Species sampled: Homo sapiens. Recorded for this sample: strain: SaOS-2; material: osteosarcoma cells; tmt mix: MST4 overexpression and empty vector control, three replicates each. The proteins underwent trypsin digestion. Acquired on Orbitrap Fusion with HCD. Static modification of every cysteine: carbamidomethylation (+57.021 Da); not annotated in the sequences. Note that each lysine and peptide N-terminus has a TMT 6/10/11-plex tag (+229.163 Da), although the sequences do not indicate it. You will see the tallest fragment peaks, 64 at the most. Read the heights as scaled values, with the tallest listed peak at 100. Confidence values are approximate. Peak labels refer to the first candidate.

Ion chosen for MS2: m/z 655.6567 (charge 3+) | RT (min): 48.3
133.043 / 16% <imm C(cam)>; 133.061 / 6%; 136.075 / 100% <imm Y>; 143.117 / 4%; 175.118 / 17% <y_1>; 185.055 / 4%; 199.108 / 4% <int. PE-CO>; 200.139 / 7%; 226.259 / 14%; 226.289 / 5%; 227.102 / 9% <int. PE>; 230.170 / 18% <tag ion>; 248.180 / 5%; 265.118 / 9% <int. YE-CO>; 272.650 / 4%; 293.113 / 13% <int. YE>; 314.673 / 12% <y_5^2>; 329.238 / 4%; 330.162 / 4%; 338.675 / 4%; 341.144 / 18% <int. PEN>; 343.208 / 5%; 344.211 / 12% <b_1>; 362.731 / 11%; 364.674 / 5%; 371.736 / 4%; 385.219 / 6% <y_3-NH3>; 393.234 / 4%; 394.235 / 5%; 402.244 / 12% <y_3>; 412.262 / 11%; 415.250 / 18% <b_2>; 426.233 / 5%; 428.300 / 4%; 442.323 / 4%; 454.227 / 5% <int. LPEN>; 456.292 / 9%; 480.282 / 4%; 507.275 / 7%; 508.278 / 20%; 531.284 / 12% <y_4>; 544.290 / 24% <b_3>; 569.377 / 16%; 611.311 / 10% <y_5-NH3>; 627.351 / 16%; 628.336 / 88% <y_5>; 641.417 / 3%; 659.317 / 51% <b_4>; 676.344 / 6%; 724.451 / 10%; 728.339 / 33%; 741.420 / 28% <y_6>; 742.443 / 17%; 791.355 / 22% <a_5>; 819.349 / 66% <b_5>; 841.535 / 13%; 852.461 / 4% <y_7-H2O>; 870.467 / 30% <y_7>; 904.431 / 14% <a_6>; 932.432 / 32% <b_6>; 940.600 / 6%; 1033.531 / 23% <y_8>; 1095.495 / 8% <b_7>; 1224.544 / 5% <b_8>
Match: NAEDCLYELPENIR
How sure: near certain, 99%
PTMs: only the fixed ones
Formula: C81[13C]4H134N21[15N]O29S
Explained intensity: 71%
Backbone bonds with an ion: 12 of 13
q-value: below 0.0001
Precursor neutral mass: 1963.948 Da
Residues the ladder does not order: N12-I13